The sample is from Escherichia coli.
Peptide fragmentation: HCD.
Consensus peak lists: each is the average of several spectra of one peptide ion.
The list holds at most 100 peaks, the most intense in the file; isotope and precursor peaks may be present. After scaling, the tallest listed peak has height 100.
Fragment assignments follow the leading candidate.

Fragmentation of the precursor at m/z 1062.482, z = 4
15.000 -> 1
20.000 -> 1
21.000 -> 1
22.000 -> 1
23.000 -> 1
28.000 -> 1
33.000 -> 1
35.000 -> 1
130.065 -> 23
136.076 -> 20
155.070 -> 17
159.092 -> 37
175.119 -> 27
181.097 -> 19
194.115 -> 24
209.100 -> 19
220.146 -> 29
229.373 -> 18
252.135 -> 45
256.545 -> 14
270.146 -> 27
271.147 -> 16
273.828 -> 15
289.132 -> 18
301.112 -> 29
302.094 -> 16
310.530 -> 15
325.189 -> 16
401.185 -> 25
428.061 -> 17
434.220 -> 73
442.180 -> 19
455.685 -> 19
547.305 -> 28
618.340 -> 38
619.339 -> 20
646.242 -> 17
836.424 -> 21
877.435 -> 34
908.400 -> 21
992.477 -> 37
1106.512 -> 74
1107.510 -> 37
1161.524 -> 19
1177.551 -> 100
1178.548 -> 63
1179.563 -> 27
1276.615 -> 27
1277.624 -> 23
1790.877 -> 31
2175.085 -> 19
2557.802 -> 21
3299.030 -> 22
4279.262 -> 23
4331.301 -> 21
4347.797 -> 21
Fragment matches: 175.119: y(1)+ +R, 434.220: y(4)+ +GAM, 547.305: y(5)+ +L, 618.340: y(6)+ +A, 877.435: y(8)+ +QM, 992.477: y(9)+ +D, 1106.512: y(10)+ +N, 1177.551: y(11)+ +A, 1276.615: y(12)+ +V, 302.094: b(3)+ +EGD, 646.242: b(6)+ +WSA, 289.132: y(2)-NH3+, 209.100: y(4)-NH3++, 252.135: internal PTA-H2O, 270.146: internal PTA, 301.112: internal AND, 159.092: imm(W), 619.339: y(6)+ isotope, 1107.510: y(10)+ isotope, 1178.548: y(11)+ isotope, 1179.563: y(11)+ 2nd isotope, 1277.624: y(12)+ isotope
Best hit: EGDWSAMSGFQQTMQMLN(deam)EGIVPTAM(ox)LVANDQMALGAMR (0.25) or EGDWSAMSGFQQTM(ox)QMLN(deam)EGIVPTAMLVANDQMALGAMR (0.20) or EGDWSAMSGFQQTMQM(ox)LN(deam)EGIVPTAMLVANDQMALGAMR (0.20) or EGDWSAM(ox)SGFQQTMQMLN(deam)EGIVPTAMLVANDQMALGAMR (0.20)
The site of the modification is ambiguous.
Organism: Escherichia coli